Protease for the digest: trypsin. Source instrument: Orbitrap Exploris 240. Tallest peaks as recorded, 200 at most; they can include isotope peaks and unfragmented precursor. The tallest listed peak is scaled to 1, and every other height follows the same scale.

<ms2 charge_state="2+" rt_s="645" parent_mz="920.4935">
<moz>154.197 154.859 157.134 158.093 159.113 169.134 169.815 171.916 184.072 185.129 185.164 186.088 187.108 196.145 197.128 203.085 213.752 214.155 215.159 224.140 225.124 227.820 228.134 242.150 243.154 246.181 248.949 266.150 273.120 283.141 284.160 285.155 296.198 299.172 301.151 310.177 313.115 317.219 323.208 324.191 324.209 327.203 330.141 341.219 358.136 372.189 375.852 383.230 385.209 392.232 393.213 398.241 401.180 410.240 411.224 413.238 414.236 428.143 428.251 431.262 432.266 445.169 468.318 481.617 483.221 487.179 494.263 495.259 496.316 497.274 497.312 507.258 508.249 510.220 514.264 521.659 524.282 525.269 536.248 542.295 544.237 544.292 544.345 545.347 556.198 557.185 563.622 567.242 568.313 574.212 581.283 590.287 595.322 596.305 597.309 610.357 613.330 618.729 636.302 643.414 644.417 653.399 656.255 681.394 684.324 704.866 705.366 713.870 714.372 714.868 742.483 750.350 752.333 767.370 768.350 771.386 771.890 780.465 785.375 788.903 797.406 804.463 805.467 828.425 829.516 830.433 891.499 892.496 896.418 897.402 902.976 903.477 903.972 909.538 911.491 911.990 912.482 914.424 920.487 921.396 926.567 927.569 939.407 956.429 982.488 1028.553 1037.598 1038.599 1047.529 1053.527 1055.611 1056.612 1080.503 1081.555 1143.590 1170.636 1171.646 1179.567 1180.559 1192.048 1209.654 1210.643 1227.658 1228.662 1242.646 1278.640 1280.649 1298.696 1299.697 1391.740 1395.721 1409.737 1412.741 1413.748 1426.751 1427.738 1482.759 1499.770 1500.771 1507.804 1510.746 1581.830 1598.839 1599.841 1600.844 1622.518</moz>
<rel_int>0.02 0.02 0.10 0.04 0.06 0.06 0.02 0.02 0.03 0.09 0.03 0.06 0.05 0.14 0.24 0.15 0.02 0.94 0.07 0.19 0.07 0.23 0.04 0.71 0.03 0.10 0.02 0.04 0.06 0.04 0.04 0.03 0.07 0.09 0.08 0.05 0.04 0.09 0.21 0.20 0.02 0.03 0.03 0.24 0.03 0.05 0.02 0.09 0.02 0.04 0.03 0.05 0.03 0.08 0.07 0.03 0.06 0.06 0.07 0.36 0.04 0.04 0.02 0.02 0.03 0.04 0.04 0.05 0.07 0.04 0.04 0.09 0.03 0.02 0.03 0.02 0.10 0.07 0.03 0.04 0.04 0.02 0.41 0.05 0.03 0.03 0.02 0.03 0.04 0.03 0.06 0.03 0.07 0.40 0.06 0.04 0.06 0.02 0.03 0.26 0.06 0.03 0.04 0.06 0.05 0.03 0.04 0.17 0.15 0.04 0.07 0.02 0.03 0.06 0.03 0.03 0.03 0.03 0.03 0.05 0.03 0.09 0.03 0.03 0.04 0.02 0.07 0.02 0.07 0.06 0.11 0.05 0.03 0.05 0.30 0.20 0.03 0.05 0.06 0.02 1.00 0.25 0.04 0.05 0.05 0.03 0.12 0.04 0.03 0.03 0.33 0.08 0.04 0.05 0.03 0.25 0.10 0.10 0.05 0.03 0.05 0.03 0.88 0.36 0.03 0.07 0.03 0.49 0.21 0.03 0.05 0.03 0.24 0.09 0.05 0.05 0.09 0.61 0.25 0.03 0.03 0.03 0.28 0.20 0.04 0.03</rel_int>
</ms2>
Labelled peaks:
158.093  NA-28 internal
159.113  VS-28 internal
186.088  NA internal
187.108  VS internal
214.155  a2
215.159  a2 M+1
224.140  b2-18
225.124  b2-17
228.134  IN internal
242.150  b2
243.154  b2 M+1
246.181  y2
266.150  PSV-18 internal
273.120  SNA internal
283.141  VSN-18 internal
284.160  PSV internal
285.155  NAV internal
299.172  INA internal
301.151  VSN internal
317.219  y3
323.208  b3-18
324.191  b3-17
324.209  b3-18 M+1
327.203  VIN internal
330.141  SNAG internal
341.219  b3
358.136  NAGD internal
372.189  VSNA internal
383.230  PSVV internal
398.241  VINA internal
410.240  b4-18
411.224  b4-17
414.236  y4-17
428.251  b4
431.262  y4
432.266  y4 M+1
496.316  PSVVI internal
524.282  b5-18
525.269  b5-17
542.295  b5
544.345  y5
545.347  y5 M+1
595.322  b6-18
596.305  b6-17
597.309  b6-17 M+1
610.357  PSVVIN internal
613.330  b6
643.414  y6
644.417  y6 M+1
742.483  y7
767.370  b8-18
768.350  b8-17
785.375  b8
829.516  y8
896.418  b9-18
897.402  b9-17
909.538  y9-17
911.491  p-18^2
911.990  p-18^2 M+1
914.424  b9
926.567  y9
927.569  y9 M+1
1037.598  y10-18
1038.599  y10-18 M+1
1055.611  y10
1056.612  y10 M+1
1080.503  b11-18
1170.636  y11
1171.646  y11 M+1
1179.567  b12-18
1209.654  y12-18
1210.643  y12-17
1227.658  y12
1228.662  y12 M+1
1278.640  b13-18
1298.696  y13
1299.697  y13 M+1
1395.721  y14-17
1409.737  b14
1412.741  y14
1413.748  y14 M+1
1499.770  y15
1500.771  y15 M+1
1598.839  y16
1599.841  y16 M+1
1600.844  y16 M+2
ID: QIVSNAGDEPSVVINAVK
Conf.: confident, 99%
Mods: none
Chemical formula: C79H134N22O28
Error: -0.7 ppm
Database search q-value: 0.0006
Observed mass: 1838.972 Da